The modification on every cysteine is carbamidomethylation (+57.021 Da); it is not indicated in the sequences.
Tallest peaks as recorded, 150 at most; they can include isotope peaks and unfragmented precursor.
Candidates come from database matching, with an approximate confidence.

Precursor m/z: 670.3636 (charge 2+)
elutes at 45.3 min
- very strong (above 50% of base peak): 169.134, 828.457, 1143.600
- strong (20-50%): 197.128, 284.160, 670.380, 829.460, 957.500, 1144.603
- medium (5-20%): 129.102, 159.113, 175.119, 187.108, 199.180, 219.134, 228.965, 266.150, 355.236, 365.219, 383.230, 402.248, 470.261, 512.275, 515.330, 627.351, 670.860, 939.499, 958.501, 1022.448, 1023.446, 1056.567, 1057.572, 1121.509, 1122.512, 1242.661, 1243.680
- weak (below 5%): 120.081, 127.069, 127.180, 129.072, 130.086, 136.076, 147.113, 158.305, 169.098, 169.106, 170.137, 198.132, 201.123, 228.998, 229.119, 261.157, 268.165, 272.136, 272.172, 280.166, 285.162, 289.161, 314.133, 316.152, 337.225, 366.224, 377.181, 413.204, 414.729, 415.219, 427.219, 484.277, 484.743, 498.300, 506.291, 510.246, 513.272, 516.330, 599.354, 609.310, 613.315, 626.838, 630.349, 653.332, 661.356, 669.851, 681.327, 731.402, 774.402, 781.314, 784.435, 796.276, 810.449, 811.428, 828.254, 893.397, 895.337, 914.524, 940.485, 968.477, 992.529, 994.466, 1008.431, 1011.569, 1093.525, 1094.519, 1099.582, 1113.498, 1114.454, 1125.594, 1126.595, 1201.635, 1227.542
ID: PVSVEPTDIINR (99%)
Modifications: none | Elemental formula: C58H98N16O20 | Precursor error: -1.3 ppm | Explained intensity: 72% | Bond coverage: 11 of 11 | Precursor neutral mass: 1338.713 Da | Stretches of unproven order: none
Fragment assignments: 159.113 = internal-VS-CO | 169.098 = internal-VS-H2O | 169.134 = a2+ | 170.137 = a2+ M+1 | 175.119 = y1+ | 187.108 = internal-VS | 197.128 = b2+ | 198.132 = b2+ M+1 | 201.123 = internal-VE-CO | 229.119 = internal-VE | 266.150 = b3-H2O+ | 272.136 = y2-NH3+ | 284.160 = b3+ | 285.162 = b3+ M+1 | 289.161 = y2+ | 314.133 = internal-PTD | 316.152 = internal-SVE | 355.236 = a4+ | 365.219 = b4-H2O+ | 366.224 = b4-H2O+ M+1 | 383.230 = b4+ | 402.248 = y3+ | 413.204 = internal-SVEP | 414.729 = y7++ | 415.219 = internal-VSVE | 427.219 = internal-VEPT | 484.277 = a5+ | 498.300 = y4-NH3+ | 512.275 = b5+ | 515.330 = y4+ | 516.330 = y4+ M+1 | 630.349 = y5+ | 661.356 = precursor-H2O++ | 731.402 = y6+ | 810.449 = y7-H2O+ | 811.428 = y7-NH3+ | 828.457 = y7+ | 829.460 = y7+ M+1 | 939.499 = y8-H2O+ | 957.500 = y8+ | 958.501 = y8+ M+1 | 1056.567 = y9+ | 1057.572 = y9+ M+1 | 1125.594 = y10-H2O+ | 1126.595 = y10-H2O+ M+1 | 1143.600 = y10+ | 1144.603 = y10+ M+1 | 1242.661 = y11+

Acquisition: Experimental condition: organism: Metallosphaera javensis and Candidatus Micrarchaeota ARM-1; material: whole cells; treatment: co-culture with symbiont ARM-1. Protease for the digest: trypsin. Recorded with HCD fragmentation (instrument: Orbitrap Exploris 480).